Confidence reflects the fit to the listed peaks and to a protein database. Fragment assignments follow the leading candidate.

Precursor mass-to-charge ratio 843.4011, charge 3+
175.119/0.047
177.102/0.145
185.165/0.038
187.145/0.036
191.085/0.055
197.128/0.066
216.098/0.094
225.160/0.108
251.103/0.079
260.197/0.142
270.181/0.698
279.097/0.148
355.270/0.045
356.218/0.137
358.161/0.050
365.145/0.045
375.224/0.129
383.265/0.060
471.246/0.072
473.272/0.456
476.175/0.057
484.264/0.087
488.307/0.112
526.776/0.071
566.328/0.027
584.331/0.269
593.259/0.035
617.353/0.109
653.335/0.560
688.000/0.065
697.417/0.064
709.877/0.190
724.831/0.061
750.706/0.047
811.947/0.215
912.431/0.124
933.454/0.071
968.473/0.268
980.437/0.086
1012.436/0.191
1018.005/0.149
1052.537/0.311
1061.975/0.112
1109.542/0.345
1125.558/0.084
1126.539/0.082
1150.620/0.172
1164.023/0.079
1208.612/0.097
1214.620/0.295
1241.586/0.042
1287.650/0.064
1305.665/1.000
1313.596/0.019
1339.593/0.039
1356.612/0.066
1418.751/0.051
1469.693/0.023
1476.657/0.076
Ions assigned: 260.20: y2 +LK, 1052.54: y9, 526.78: y9 2+, 968.47: y16 2+, 1018.01: y17 2+ +V, 1125.56: y19 2+ +SQ, 750.71: y19 3+, 279.10: b2 +YD, 593.26: b5 +SQV, 1339.59: b11, 1476.66: b12 +H, 476.18: b4-H2O, 251.10: a2
Sequences that fit:
1) YDSQVAEENRFHPSMLSNYLK (confidence 90%)
Modified residues: none
Theoretical neutral mass: 2527.1802 Da
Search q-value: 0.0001
Source protein: mRNA-capping enzyme (Rngtt, O55236)
Position in protein: 35-55
Species: Mus musculus
Observed mass: 2527.181 Da
Order not shown by the fragments: Y1-D2, S3-Q4, A6-F11, P13-Y19, L20-K21

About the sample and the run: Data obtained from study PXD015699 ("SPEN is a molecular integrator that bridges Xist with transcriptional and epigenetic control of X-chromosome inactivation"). The analysed material came from Mus musculus. Experimental condition: material: nuclear extract; extract: GFP-trap immunoprecipitate. Proteolysis was carried out with trypsin. Instrument: Q Exactive HF-X (fragmentation by HCD).